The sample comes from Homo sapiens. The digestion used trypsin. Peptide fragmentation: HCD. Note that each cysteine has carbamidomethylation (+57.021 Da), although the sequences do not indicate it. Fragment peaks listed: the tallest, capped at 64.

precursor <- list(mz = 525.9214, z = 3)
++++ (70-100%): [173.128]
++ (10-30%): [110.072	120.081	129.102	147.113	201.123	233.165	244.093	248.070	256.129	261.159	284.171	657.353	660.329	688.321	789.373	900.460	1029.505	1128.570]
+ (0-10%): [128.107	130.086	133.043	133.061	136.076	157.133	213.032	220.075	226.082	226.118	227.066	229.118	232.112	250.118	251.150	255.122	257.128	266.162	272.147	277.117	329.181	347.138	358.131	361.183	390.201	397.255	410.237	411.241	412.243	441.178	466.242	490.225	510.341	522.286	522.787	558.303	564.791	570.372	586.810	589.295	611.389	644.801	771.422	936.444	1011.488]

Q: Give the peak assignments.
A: 110.072 = imm(H), 129.102 = y1-H2O, 130.086 = y1-NH3, 133.043 = imm(C(cam)), 147.113 = y1, 173.128 = a2, 201.123 = b2, 220.075 = int SC-CO, 229.118 = int VE, 248.070 = int SC, 251.150 = int LH, 266.162 = y2-H2O, 284.171 = y2, 347.138 = int VSC, 397.255 = y3, 510.341 = y4, 564.791 = y9^2+, 611.389 = y5, 644.801 = y10^2+, 688.321 = y11^2+, 771.422 = y6, 900.460 = y7, 1011.488 = y8-H2O, 1029.505 = y8, 1128.570 = y9

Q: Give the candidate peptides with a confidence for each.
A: TVSCVEECTLLHK
Estimated probability: 99%
Also possible: none found

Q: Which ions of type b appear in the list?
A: b2.

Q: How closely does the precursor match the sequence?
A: The m/z calculates to 525.9217, so the error is -0.6 ppm.

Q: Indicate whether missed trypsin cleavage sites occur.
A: Zero.